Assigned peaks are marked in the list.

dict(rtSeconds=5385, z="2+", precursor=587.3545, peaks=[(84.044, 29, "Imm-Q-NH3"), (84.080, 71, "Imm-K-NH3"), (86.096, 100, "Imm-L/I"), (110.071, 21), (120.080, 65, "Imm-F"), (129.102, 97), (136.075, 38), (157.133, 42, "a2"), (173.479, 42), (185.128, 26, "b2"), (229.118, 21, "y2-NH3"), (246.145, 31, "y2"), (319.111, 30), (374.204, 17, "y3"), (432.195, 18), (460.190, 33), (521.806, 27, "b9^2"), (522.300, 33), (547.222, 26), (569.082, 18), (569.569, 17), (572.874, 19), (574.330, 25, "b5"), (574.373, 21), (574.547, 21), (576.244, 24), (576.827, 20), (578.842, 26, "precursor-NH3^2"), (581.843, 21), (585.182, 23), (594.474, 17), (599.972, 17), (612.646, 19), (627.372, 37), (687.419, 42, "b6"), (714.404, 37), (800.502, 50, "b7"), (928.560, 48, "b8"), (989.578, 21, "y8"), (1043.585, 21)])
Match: ALFKNLIQNL (0.99)
Elemental formula: C55H92N14O14
Calculated mass: 1172.6917 Da
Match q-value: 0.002
From protein: Arf-GAP with SH3 domain, ANK repeat and PH domain-containing protein 3 (ASAP3, Q8TDY4)
Species: Homo sapiens
Measured neutral mass: 1172.694 Da

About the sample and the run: Source species: Homo sapiens. Recorded for this sample: run type: fraction series; strain: SK-N-MC expressing HLA-A*02:01; material: cells; health: Ewing sarcoma; treatment: interferon gamma; dose: 100 IU/mL; time: 24 h; extract: HLA class I peptides (bb7.2 immunoprecipitation); fraction: 8. The workflow contained no protease digestion step. Spectra from Orbitrap Fusion, fragmentation method HCD.